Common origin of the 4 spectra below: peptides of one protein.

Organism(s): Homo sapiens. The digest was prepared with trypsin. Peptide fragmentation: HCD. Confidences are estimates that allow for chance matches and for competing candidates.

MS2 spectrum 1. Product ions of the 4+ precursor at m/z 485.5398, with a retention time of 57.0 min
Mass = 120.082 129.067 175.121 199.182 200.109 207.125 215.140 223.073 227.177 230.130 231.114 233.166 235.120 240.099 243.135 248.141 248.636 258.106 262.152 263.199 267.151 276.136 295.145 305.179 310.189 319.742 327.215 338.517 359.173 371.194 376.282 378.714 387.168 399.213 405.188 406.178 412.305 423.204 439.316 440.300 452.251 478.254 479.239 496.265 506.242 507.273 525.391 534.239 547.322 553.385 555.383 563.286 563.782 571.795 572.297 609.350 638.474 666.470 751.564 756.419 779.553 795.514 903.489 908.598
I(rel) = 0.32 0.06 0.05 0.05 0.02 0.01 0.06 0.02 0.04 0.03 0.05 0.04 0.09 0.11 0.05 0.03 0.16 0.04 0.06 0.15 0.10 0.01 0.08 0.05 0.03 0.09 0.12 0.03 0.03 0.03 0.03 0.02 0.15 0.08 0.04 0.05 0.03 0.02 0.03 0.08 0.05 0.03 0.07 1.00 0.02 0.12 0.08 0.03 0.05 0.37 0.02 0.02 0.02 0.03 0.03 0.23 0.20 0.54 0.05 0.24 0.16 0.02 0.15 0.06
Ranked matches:
1) [+42.0106]-KRILLLEQFFLPHSR (confident)
Peak identities: 496.265 (y4), 666.470 (b5), 553.385 (b4), 120.082 (immonium F), 756.419 (y6), 609.350 (y5), 638.474 (a5), 779.553 (b6), 248.636 (y4++), 903.489 (y7), 507.273 (y8-H2O++), 327.215 (b2), 267.151 (internal FF-CO), 235.120 (internal PH), 440.300 (b3), 525.391 (a4), 399.213 (y3), 295.145 (internal FF), 479.239 (y4-NH3), 908.598 (b7), 262.152 (y2), 215.140 (internal LE-CO), 305.179 (y5++), 243.135 (internal LE), 175.121 (y1), 751.564 (a6), 199.182 (internal IL-CO), 452.251 (y7++), 227.177 (internal IL), 248.141 (internal QF-CO), 412.305 (a3), 478.254 (y4-H2O), 571.795 (y9-H2O++), 572.297 (y9-H2O++ iso1), 310.189 (b2-NH3), 371.194 (internal LEQ), 378.714 (y6++), 423.204 (internal QFF), 200.109 (y3++), 276.136 (internal QF), 207.125 (internal PH-CO)

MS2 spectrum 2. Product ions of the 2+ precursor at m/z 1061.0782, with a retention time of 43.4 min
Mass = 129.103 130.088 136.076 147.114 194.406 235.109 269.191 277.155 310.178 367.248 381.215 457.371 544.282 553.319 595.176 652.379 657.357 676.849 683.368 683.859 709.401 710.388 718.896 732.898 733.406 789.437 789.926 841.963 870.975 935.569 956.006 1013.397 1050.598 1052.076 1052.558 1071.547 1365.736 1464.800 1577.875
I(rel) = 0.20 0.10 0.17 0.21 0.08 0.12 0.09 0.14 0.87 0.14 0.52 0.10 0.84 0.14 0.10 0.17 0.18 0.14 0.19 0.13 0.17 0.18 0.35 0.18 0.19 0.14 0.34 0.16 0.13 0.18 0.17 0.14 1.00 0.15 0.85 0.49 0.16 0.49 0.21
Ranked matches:
1) LPRGEVGLLDNSGGVIYAYK (confident)
Peak identities: 1050.598 (b10), 310.178 (y2), 1052.558 (precursor-NH3++), 544.282 (y4), 381.215 (y3), 1071.547 (y10), 1464.800 (b15), 1577.875 (b16), 147.114 (y1), 129.103 (y1-H2O), 683.368 (b14++), 733.406 (b15++ iso1), 935.569 (b9), 732.898 (b15++), 657.357 (y5), 136.076 (immonium Y), 956.006 (y18++), 652.379 (b6), 709.401 (b7), 1365.736 (b14), 1052.076 (precursor-H2O++), 277.155 (internal IY), 553.319 (b5), 789.437 (b16++), 367.248 (b3), 870.975 (b17++), 235.109 (internal YA), 130.088 (y1-NH3)

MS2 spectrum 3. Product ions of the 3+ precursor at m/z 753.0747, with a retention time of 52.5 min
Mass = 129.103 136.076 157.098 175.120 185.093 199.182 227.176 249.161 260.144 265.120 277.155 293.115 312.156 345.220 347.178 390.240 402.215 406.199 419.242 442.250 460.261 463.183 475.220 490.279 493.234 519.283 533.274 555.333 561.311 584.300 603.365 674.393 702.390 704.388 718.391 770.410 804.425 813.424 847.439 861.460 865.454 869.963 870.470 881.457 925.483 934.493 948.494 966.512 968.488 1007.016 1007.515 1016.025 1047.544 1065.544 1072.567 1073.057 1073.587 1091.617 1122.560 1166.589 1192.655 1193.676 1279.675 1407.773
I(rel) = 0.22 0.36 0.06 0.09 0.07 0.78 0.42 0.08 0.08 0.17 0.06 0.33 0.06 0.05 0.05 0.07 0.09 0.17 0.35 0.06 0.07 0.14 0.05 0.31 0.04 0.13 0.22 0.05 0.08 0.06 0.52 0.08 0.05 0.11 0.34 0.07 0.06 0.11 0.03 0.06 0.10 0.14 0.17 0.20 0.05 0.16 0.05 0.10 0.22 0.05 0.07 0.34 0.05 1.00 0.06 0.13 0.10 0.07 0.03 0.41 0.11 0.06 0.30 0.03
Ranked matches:
1) ILYELSMKLTPSYDLAPFR (confident)
Peak identities: 1065.544 (y9), 199.182 (a2), 603.365 (y5), 227.176 (b2), 1166.589 (y10), 136.076 (immonium Y), 419.242 (y3), 718.391 (y6), 1016.025 (y17++), 293.115 (internal YE), 490.279 (y4), 1279.675 (y11), 533.274 (y9++), 968.488 (y8), 881.457 (y7), 870.470 (y15++ iso1), 265.120 (internal YE-CO), 406.199 (internal LYE), 934.493 (y16++), 869.963 (y15++), 463.183 (internal PSYD), 519.283 (b4), 704.388 (y12++), 813.424 (y14++), 402.215 (y3-NH3), 175.120 (y1), 260.144 (internal MK), 249.161 (internal LY-CO), 1007.515 (y17-NH3++), 185.093 (internal PS), 460.261 (internal LSMK), 770.410 (b13++), 1091.617 (b9), 390.240 (b3), 861.460 (y15-NH3++), 804.425 (y14-H2O++), 157.098 (internal PS-CO), 277.155 (internal LY), 1072.567 (y18++), 347.178 (internal SMK), 925.483 (y16-H2O++), 1007.016 (y17-H2O++), 493.234 (internal YELS), 1407.773 (y12)

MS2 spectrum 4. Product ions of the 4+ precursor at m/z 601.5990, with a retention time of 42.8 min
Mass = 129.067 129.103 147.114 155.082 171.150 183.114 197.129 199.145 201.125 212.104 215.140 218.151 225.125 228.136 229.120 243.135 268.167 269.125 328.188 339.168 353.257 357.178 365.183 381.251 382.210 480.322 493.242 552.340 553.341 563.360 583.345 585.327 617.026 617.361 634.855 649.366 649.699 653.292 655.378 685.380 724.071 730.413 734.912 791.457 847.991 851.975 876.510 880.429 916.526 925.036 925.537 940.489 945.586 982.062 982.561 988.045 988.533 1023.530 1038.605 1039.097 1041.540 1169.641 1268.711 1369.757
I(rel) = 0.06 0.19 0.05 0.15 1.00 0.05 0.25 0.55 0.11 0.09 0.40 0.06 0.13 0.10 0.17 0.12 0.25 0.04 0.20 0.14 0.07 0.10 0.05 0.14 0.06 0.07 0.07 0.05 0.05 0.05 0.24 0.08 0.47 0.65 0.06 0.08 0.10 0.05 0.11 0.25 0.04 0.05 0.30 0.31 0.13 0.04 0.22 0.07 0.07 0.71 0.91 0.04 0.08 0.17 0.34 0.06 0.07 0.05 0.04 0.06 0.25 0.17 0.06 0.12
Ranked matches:
1) VVEINPGLLVTVKTTSRSYQAK (confident)
Peak identities: 171.150 (a2), 925.537 (y17++ iso1), 925.036 (y17++), 617.361 (y17+++ iso1), 199.145 (b2), 617.026 (y17+++), 215.140 (internal EI-CO), 982.561 (y18++ iso1), 791.457 (y14++), 734.912 (y13++), 685.380 (y12++), 268.167 (internal PGL), 1041.540 (y9), 876.510 (y16++), 328.188 (b3), 129.103 (y1-H2O), 229.120 (internal VE), 1169.641 (y10), 982.062 (y18++), 155.082 (internal PG), 381.251 (internal PGLL), 339.168 (internal EIN-H2O), 847.991 (y15++), 225.125 (internal EI-H2O), 243.135 (internal EI), 1369.757 (y12), 201.125 (y2-NH3), 357.178 (internal EIN), 228.136 (internal IN), 212.104 (internal NP), 585.327 (y10++), 480.322 (internal PGLLV), 916.526 (y17-NH3++), 634.855 (y11++), 218.151 (y2), 382.210 (internal INPG), 1268.711 (y11), 147.114 (y1), 1023.530 (y9-H2O), 269.125 (internal NPG), 940.489 (y8), 1038.605 (y19++)

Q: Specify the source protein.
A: Peroxisomal sarcosine oxidase (PIPOX, Q9P0Z9).

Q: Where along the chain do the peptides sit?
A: KRILLLEQFFLPHSR (31-45), LPRGEVGLLDNSGGVIYAYK (134-153), VVEINPGLLVTVKTTSRSYQAK (175-196), ILYELSMKLTPSYDLAPFR (360-378).

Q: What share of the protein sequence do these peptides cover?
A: The peptides cover 76 of the 390 residues, i.e. 19%.